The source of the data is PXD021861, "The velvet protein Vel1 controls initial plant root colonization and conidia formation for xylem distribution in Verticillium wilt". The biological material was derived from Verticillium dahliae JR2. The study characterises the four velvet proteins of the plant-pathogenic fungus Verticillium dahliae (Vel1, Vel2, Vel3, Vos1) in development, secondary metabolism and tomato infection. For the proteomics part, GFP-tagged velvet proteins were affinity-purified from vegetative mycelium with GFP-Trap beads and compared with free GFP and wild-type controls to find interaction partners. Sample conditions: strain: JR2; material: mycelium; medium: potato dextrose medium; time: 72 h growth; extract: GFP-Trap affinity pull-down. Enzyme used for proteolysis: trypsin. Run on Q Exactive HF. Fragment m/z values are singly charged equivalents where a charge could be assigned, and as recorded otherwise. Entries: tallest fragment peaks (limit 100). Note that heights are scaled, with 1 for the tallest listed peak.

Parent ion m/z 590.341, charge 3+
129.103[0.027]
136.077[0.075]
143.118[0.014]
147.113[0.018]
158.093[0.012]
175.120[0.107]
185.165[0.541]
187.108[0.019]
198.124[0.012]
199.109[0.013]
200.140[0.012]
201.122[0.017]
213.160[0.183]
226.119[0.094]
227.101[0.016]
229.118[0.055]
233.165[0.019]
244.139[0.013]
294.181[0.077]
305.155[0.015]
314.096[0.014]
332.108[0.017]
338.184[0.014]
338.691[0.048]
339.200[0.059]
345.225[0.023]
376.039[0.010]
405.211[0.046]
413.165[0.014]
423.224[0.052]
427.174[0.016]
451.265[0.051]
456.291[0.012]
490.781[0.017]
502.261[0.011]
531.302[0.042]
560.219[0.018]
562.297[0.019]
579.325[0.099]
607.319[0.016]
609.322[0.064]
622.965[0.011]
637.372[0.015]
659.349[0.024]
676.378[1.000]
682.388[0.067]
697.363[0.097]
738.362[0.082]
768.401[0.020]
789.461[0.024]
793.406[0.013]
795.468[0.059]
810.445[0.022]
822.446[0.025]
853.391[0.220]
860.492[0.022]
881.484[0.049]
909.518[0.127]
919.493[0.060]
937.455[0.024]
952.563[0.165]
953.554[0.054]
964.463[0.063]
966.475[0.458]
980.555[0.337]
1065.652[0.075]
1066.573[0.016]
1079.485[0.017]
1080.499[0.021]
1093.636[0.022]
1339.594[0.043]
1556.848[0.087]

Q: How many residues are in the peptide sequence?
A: Residues: 15.

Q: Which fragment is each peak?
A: y1 +R at 175.120; y2 +Y at 338.184; y3 +I at 451.265; y4 +Q at 579.325; y5 +P at 676.378; y5^2 at 338.691; y6 +L at 789.461; y7 +A at 860.492; y13 at 1556.848; b2 +VL at 213.160; b4 +SR at 456.291; b6 +PE at 682.388; b7 +I at 795.468; b8 +N at 909.518; b9 +A at 980.555; b9^2 at 490.781; b10 +L at 1093.636; y1-NH3 at 158.093; y4-NH3 at 562.297; y5-NH3 at 659.349; a2 at 185.165; a9 at 952.563; int PQ-CO at 198.124; int PE-CO at 199.109; int LS at 201.122; int PQ at 226.119; int PE at 227.101; int SR at 244.139; int LPQ at 339.200; int QIY at 405.211; imm(Y) at 136.077

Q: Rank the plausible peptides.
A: VLSRPEINALPQIYR
Certainty: near certain

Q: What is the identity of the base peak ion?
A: It is y5 at m/z 676.378: the last 5 residues (PQIYR), charge 1+.